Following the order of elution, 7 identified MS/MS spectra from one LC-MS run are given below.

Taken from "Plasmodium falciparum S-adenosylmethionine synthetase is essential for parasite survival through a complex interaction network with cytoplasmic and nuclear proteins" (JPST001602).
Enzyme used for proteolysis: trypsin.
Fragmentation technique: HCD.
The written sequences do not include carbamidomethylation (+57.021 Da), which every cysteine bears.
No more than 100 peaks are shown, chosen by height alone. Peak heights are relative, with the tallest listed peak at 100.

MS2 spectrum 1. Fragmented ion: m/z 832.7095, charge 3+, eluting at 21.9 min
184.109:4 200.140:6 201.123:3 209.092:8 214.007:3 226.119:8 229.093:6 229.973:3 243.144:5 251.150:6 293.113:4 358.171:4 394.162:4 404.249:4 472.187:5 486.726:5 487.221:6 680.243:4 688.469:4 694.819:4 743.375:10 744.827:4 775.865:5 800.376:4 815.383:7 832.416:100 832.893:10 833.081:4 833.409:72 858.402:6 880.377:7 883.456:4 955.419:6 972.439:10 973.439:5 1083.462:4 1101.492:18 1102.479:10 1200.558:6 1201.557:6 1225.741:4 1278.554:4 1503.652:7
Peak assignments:
y10: 1101.492
y7: 743.375
y9: 972.439
b2-NH3: 226.119
y14: 1503.652
b7: 880.377
y11: 1200.558
y11 M+1: 1201.557
y9-NH3: 955.419
y8: 858.402
b4: 487.221
y9 M+1: 973.439
y9²⁺: 486.726
b2: 243.144
b11-H2O: 1278.554
y10-H2O: 1083.462
y15-NH3²⁺: 800.376
internal YE: 293.113
internal ETY: 394.162
y4: 404.249
y13²⁺: 694.819
b3: 358.171
internal TV: 201.123
Ranking:
1) NKDETYEIDSTVENDSHDGSLK (high, 99%)
Monoisotopic mass: 2495.0936 Da | Explained intensity: 35% | Observed mass: 2495.107 Da | Residues whose order the peaks leave open: N1-K2, T5-E7, S10-T11, S16-D18, G19-K22

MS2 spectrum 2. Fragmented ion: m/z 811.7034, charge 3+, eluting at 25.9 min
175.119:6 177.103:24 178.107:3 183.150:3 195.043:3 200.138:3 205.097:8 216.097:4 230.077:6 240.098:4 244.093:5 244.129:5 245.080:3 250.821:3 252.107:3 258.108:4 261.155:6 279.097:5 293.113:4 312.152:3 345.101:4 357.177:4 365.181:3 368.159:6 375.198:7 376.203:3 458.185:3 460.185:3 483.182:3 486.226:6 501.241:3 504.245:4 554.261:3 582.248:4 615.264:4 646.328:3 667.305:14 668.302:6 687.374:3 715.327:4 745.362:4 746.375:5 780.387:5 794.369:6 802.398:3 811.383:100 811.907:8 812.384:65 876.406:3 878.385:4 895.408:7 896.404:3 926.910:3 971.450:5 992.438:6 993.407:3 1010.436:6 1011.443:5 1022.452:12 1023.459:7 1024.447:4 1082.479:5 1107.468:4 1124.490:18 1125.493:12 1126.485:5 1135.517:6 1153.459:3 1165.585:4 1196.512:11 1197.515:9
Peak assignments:
a2: 177.103
y9: 1124.490
y5: 667.305
y9 M+1: 1125.493
b10: 1196.512
b10 M+1: 1197.515
b2: 205.097
y7: 895.408
y3: 375.198
y8: 1010.436
y8-H2O: 992.438
y5 M+1: 668.302
y2: 261.155
b3: 368.159
internal ND: 230.077
y4-H2O: 486.226
internal EN: 244.093
y8 M+1: 1011.443
b9: 1082.479
internal YD: 279.097
y6: 780.387
y2-NH3: 244.129
y4: 504.245
internal EQ: 258.108
y9-NH3: 1107.468
internal EN-CO: 216.097
internal YE: 293.113
b5: 582.248
y7-NH3: 878.385
internal NDD: 345.101
internal EQ-H2O: 240.098
y17-H2O²⁺: 1024.447
y7 M+1: 896.404
a5: 554.261
y3 M+1: 376.203
y8-NH3: 993.407
internal INDD: 458.185
a2 M+1: 178.107
b4: 483.182
Ranking:
1) GFYDVKDEQNINDDIYENNK (high, 99%)
Monoisotopic mass: 2432.0768 Da | Explained intensity: 45% | Observed mass: 2432.088 Da | Residues whose order the peaks leave open: G1-F2, K6-Q9, N19-K20

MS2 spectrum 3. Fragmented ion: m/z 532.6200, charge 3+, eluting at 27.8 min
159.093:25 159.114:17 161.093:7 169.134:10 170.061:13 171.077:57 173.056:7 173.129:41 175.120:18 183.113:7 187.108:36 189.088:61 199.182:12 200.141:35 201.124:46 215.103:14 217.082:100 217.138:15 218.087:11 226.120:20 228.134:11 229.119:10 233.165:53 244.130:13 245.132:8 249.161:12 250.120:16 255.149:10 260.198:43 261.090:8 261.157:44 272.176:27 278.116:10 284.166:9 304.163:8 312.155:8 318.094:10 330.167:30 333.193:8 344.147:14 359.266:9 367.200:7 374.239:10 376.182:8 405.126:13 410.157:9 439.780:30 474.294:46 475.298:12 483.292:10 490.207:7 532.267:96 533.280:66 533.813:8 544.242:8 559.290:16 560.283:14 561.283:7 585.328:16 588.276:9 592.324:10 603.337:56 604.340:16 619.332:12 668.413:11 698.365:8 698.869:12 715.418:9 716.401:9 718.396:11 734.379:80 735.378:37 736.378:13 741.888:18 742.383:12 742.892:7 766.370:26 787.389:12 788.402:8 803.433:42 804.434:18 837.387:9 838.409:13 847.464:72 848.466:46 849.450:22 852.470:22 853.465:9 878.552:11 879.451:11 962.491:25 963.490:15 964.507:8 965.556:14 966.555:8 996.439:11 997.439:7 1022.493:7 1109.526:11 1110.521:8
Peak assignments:
b2: 201.124
y2: 261.157
a2: 173.129
y7: 852.470
y13²⁺: 741.888
y8: 965.556
y2-NH3: 244.130
y12²⁺ M+1: 698.869
y13²⁺ M+1: 742.383
b10: 1109.526
y3: 374.239
y6: 715.418
b10 M+1: 1110.521
y8 M+1: 966.555
y12²⁺: 698.365
b2-H2O: 183.113
y13²⁺ M+2: 742.892
Ranking:
1) ISSDDILHNNIINK (fairly high, 90%)
Monoisotopic mass: 1594.8315 Da | Explained intensity: 14% | Observed mass: 1594.838 Da | Residues whose order the peaks leave open: S3-I6, N13-K14

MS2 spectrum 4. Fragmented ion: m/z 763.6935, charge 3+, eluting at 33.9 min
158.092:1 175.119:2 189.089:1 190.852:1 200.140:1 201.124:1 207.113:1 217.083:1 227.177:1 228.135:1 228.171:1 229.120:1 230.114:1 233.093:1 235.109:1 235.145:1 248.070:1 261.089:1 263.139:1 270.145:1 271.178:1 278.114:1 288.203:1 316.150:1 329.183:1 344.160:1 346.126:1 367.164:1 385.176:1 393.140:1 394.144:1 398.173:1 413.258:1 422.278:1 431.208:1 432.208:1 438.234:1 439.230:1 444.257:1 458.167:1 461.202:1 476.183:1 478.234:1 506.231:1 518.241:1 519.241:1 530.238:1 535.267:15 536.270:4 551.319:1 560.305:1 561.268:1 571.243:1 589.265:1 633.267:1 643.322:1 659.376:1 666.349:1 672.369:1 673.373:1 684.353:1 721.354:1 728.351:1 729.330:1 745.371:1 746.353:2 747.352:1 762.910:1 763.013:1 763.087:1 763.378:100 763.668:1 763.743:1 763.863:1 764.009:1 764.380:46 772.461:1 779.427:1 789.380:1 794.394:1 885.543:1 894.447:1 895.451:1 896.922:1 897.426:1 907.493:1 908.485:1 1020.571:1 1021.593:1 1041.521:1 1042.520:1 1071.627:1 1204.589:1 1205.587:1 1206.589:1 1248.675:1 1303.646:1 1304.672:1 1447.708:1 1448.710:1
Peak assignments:
a2: 207.113
y9: 1204.589
b2: 235.109
y8: 1041.521
y9 M+1: 1205.587
b3: 398.173
y7: 894.447
y8 M+1: 1042.520
y12: 1447.708
y12 M+1: 1448.710
y10: 1303.646
y10-H2O²⁺: 643.322
y6: 779.427
y15²⁺: 896.922
y15²⁺ M+1: 897.426
y5: 666.349
y7 M+1: 895.451
y3: 422.278
y4: 551.319
y9 M+2: 1206.589
Ranking:
1) YAYVSEEGSVYFDIDEFKK (fairly high, 90%)
Monoisotopic mass: 2288.0525 Da | Explained intensity: 4% | Observed mass: 2288.059 Da | Residues whose order the peaks leave open: Y1-A2, S5-E7, G8-S9, F17-K19

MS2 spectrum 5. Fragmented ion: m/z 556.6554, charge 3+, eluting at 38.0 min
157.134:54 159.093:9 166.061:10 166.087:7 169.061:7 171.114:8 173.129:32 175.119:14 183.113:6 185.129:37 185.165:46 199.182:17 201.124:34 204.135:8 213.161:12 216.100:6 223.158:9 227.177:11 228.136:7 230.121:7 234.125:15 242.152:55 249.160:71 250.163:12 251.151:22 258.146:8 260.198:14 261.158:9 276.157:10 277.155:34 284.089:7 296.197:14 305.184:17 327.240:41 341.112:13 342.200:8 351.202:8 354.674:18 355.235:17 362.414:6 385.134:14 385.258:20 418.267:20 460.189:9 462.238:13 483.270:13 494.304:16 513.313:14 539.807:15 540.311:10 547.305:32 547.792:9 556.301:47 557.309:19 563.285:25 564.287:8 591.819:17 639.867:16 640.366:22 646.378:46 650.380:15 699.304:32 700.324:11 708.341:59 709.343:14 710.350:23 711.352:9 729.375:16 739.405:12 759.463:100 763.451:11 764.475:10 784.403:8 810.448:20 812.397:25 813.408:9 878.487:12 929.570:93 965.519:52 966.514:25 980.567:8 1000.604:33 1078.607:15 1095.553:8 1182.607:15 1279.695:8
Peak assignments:
a2: 249.160
y8: 965.519
b2: 277.155
y8 M+1: 966.514
y11²⁺ M+1: 640.366
y3: 385.258
y11²⁺: 639.867
y5: 650.380
y9²⁺: 539.807
y9: 1078.607
y1: 175.119
y4: 513.313
y8²⁺: 483.270
a2 M+1: 250.163
y7: 878.487
y6: 763.451
y9²⁺ M+1: 540.311
Ranking:
1) YLISLISDLHQPLR (high, 99%)
Monoisotopic mass: 1666.9406 Da | Explained intensity: 21% | Observed mass: 1666.944 Da | Residues whose order the peaks leave open: Y1-L2, S4-L5, P12-L13
Looks chimeric with: LAGILVELTGK, charge 2, m/z 557.35; its peaks: b2 185.129, y2 204.135, b3 242.152, y3 305.184, b4 355.235, y4 418.267, y6 646.378, y7 759.463, y9 929.570, y10 1000.604

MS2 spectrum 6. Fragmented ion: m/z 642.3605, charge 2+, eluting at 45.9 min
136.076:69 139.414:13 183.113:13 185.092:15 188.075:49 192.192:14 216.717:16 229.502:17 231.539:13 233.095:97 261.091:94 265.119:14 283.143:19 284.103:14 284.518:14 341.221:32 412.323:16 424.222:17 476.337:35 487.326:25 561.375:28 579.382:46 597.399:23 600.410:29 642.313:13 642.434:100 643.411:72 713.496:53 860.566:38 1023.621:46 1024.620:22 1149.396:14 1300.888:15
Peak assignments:
a2: 233.095
b2: 261.091
Imm-Y: 136.076
y6: 713.496
y8: 1023.621
y7: 860.566
internal LLN: 341.221
y5: 600.410
y4: 487.326
y8 M+1: 1024.620
internal YFL: 424.222
Ranking:
1) MEYFLLNLLK (high, 99%)
Monoisotopic mass: 1282.6995 Da | Explained intensity: 48% | Observed mass: 1282.706 Da | Residues whose order the peaks leave open: M1-E2, N7-K10

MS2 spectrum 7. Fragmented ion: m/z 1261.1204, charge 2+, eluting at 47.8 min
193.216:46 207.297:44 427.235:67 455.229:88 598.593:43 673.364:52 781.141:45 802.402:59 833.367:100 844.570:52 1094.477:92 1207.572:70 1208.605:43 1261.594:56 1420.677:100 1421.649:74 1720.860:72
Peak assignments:
y7: 833.367
y12: 1420.677
y9: 1094.477
b4-H2O: 455.229
y10: 1207.572
b7: 802.402
Ranking:
1) EPFVSELWINVINFNVEDDNK (fairly high, 90%)
Monoisotopic mass: 2520.2173 Da | Explained intensity: 46% | Observed mass: 2520.226 Da | Residues whose order the peaks leave open: E1-L7, W8-I9, N10-V11, N13-F14, N15-K21